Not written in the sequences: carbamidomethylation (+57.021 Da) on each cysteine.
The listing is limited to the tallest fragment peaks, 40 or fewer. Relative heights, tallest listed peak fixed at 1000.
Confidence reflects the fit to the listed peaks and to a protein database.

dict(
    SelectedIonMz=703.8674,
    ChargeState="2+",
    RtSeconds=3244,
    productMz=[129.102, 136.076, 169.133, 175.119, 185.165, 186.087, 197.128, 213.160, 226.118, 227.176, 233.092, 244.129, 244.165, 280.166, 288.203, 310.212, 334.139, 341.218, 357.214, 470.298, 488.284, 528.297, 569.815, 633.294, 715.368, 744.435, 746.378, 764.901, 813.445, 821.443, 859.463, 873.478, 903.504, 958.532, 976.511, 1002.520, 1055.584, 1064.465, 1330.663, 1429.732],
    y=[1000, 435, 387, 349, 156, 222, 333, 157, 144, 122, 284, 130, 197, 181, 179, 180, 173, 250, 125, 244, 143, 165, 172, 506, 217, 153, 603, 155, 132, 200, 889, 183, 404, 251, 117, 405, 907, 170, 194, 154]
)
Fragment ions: 175.119 -> y(1) +R | 633.294 -> y(5) | 746.378 -> y(6) +L | 859.463 -> y(7) +L | 958.532 -> y(8) +V | 1055.584 -> y(9) +P | 528.297 -> y(9)++ | 569.815 -> y(10)-H2O++ | 233.092 -> b(2)-H2O | 334.139 -> b(3)-H2O | 169.133 -> int PV-CO | 185.165 -> int VL-CO | 197.128 -> int PV | 213.160 -> int VL | 227.176 -> int LL | 310.212 -> int PVL | 136.076 -> immonium Y
Putative peptide: YSTPVLLTQNDR (99%)
Molecular formula: C61H99N17O21 | Calculated monoisotopic mass: 1405.7201 Da | Mass error: +0.1 ppm | Matched intensity: 53% | Backbone bonds with an ion: 6 of 11 | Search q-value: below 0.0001 | Protein match: Metallo-beta-lactamase domain-containing protein 1 (Ferpe_0464, H9UAR0) | Protein positions: 22-33 | Measured neutral mass: 1405.720 Da | Peptide ends: one end was not made by the enzyme | Order taken from the database: Y1-T3, T8-D11

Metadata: Species of origin: Fervidobacterium pennivorans DSM 9078. Sample details: strain: DSM 9078; genome: CP003260. For digestion, trypsin was used. Spectrometer: Orbitrap Exploris 480.